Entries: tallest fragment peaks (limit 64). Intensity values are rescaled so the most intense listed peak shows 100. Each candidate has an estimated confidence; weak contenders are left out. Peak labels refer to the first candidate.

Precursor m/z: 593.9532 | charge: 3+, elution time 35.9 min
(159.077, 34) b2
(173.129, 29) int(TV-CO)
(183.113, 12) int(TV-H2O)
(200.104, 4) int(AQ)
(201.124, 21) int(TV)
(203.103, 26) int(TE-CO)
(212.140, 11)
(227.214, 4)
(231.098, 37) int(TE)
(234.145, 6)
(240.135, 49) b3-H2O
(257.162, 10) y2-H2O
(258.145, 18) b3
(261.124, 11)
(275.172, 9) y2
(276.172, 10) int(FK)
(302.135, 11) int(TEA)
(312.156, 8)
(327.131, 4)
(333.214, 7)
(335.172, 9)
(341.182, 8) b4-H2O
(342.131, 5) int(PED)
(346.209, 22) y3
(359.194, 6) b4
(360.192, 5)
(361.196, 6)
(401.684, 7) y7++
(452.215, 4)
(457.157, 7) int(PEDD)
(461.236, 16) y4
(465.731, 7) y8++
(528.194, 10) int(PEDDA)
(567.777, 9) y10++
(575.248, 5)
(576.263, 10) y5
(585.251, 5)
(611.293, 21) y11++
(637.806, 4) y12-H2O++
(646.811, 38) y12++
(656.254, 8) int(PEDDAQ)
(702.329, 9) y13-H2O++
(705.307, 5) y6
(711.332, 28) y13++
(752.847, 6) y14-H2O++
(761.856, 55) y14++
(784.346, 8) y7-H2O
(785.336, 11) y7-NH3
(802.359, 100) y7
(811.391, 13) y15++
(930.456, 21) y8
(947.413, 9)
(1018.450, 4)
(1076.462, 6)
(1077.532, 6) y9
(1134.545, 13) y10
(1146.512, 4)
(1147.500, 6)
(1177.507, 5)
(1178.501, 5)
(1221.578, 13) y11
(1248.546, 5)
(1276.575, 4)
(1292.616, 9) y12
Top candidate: GTVTEASGFKPEDDAQK - 99%
Mods: none; Molecular formula: C75H118N20O30; Theoretical neutral mass: 1778.8323 Da; Precursor mass error: +3.1 ppm; Matched intensity: 85%; Bonds covered: 14 of 16; From protein: Annexin A4 isoform X1 (anxa4, A0AC58GJ28); Location: 8-24; Species: Danio rerio

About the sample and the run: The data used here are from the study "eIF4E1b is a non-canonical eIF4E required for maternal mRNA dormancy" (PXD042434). The sample was prepared from Danio rerio. Proteins were proteolysed with trypsin. Tandem mass spectra were obtained by HCD.